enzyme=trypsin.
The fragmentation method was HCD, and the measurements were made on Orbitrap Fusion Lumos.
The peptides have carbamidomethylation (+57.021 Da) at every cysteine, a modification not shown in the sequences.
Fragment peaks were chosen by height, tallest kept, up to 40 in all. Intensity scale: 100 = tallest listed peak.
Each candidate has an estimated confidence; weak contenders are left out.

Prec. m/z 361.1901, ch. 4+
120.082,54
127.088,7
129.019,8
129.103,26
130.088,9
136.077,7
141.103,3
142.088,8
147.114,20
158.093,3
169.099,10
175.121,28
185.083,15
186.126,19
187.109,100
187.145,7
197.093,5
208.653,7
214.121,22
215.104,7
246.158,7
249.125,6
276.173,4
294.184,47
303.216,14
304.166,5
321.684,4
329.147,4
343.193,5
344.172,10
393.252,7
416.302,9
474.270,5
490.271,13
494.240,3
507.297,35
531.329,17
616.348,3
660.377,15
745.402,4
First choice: TKEEFFEDIKR, confident
Modifications: none | Precursor error: +4.4 ppm | Share of listed intensity explained: 26% | Cleavages seen: 5 of 10
Fragment matches:
175.121,y1
303.216,y2
416.302,y3
208.653,y3^2
531.329,y4
660.377,y5
158.093,y1-17
321.684,y5-18^2
120.082,F immonium